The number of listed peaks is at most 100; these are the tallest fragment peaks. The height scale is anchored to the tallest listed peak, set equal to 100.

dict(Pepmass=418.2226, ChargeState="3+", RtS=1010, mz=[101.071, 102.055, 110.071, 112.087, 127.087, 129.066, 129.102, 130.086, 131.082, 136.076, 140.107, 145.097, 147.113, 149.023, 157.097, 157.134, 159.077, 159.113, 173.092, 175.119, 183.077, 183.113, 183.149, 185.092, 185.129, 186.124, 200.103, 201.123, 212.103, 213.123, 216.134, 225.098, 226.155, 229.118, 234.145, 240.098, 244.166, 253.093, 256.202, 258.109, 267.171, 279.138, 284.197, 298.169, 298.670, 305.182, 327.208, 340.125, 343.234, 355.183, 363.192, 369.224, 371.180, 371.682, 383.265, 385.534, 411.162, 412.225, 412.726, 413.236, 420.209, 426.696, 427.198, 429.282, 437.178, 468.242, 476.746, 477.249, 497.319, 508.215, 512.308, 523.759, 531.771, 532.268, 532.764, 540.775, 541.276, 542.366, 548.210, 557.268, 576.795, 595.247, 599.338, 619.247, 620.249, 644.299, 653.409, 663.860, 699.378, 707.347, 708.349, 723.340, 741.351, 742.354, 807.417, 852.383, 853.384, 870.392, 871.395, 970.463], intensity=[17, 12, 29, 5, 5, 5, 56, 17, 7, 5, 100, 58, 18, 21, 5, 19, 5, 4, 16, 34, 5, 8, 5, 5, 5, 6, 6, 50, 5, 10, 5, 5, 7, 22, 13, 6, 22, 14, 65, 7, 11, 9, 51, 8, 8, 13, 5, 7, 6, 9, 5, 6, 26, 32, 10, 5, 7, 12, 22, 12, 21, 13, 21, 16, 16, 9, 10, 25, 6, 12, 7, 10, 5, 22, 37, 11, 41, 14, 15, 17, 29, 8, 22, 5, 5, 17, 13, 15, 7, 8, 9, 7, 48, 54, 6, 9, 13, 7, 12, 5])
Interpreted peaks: y1 147.113; y2 234.145; y3 305.182; y4 420.209; y5 557.268; y5²⁺ 279.138; y6 644.299; y7 741.351; y7²⁺ 371.180; y8 870.392; b2 284.197; b3 383.265; b4 512.308; y1-H2O 129.102; y1-NH3 130.086; y2-H2O 216.134; y7-H2O 723.340; y8-H2O 852.383; y8-H2O²⁺ 426.696; b2-NH3 267.171; a2 256.202; SHD internal 340.125; SHDA internal 411.162; PSHD internal 437.178; PSHDA internal 508.215; PSHDAS internal 595.247; imm. E 102.055; imm. H 110.071
Peptide candidates: {"VK(prop)VEPSHDASK": "90%"}
Share of listed intensity explained: 33% | Bonds covered: 9 of 10 | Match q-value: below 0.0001 | Taxon: Homo sapiens | Neutral mass: 1251.646 Da

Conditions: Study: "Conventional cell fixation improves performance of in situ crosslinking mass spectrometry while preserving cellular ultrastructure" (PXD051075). Organisms in this study: Escherichia coli and Homo sapiens. Sample conditions: strain: A549; material: cells; treatment: no fixation; dose: 1 mM labeling reagent; time: 30 min labeling; medium: Ham's F-12K with 10% FBS. Protease used: trypsin. Fragmentation was carried out by HCD, with Orbitrap Eclipse as the instrument.